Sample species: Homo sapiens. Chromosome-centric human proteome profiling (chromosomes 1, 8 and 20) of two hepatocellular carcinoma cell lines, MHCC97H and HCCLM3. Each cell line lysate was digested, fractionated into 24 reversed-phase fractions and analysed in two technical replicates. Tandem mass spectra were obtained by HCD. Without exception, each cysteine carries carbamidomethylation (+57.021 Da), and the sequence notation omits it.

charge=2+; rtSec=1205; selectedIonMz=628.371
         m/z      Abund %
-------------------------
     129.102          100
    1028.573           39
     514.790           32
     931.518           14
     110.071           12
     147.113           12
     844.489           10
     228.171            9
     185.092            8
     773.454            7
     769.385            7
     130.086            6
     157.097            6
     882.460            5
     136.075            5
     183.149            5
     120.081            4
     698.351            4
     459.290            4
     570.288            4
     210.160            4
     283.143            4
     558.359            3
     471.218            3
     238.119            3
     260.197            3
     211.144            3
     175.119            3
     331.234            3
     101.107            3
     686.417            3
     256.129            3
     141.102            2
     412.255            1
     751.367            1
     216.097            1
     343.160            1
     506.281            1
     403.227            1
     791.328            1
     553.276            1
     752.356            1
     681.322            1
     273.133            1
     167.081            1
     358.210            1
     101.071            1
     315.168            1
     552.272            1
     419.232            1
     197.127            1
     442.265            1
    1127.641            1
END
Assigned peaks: 147.113 -> y1 +K | 260.197 -> y2 +I | 331.234 -> y3 +A | 459.290 -> y4 +Q | 558.359 -> y5 +V | 686.417 -> y6 +Q | 773.454 -> y7 +S | 844.489 -> y8 +A | 931.518 -> y9 +S | 1028.573 -> y10 +P | 514.790 -> y10++ | 1127.641 -> y11 +V | 228.171 -> b2 +KV | 412.255 -> b4 +PS | 129.102 -> y1-H2O | 130.086 -> y1-NH3 | 442.265 -> y4-NH3 | 506.281 -> y10-NH3++ | 210.160 -> b2-H2O | 211.144 -> b2-NH3 | 101.107 -> a1 | 157.097 -> PS-CO internal | 167.081 -> PS-H2O internal | 185.092 -> PS internal | 197.127 -> VP internal | 216.097 -> SQ internal | 238.119 -> PSA-H2O internal | 256.129 -> PSA internal | 315.168 -> SQV internal | 343.160 -> PSAS internal | 471.218 -> PSASQ internal | 570.288 -> PSASQV internal | 101.071 -> Imm-Q
Peptide call: KVPSASQVQAIK
Posterior probability: 99%
Formula: C55H98N16O17; Bonds covered: 11 of 11; Protein: Nuclear receptor subfamily 0 group B member 1 (NR0B1, P51843); Location: 351-362; Organism: Homo sapiens; Precursor neutral mass: 1254.727 Da